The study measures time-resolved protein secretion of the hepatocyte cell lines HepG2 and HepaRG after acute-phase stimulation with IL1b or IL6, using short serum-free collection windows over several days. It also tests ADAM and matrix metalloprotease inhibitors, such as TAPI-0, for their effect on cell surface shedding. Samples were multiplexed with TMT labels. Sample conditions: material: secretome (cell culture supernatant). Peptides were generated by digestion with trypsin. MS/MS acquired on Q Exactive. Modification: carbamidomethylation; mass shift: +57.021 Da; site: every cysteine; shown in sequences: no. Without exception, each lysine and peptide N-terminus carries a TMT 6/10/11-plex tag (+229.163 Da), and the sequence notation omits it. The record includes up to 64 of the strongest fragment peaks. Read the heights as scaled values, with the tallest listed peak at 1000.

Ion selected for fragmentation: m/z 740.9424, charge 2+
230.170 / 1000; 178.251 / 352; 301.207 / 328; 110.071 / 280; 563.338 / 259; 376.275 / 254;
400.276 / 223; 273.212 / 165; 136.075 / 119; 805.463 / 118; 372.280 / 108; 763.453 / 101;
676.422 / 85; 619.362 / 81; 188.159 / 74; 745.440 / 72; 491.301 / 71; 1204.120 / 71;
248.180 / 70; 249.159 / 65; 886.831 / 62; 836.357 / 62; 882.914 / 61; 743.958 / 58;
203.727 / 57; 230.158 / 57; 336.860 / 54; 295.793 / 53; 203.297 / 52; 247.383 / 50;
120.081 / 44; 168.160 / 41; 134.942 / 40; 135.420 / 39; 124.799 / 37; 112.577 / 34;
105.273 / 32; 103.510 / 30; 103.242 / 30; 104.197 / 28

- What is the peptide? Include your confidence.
  AVYISVQDK - 99%

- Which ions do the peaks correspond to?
  - intact tag, 230.17
- b1, 301.21
- b3, 563.34
- y1, 376.28
- b2, 400.28
- a1, 273.21
- Imm-Y, 136.08
- y5, 805.46
- a2, 372.28
- b5, 763.45
- b4, 676.42
- y3, 619.36
- b5-H2O, 745.44
- y2, 491.30

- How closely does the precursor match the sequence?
  Expected m/z 740.9424; deviation 0.0 ppm.

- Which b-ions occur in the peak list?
  b1, b2, b3, b4 and b5.

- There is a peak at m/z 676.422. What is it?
  At m/z 676.422: b4, corresponding to the first 4 residues (AVYI), charge 1+.

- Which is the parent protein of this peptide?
  Protein PBDC1 (PBDC1, Q9BVG4), residues 157 to 165.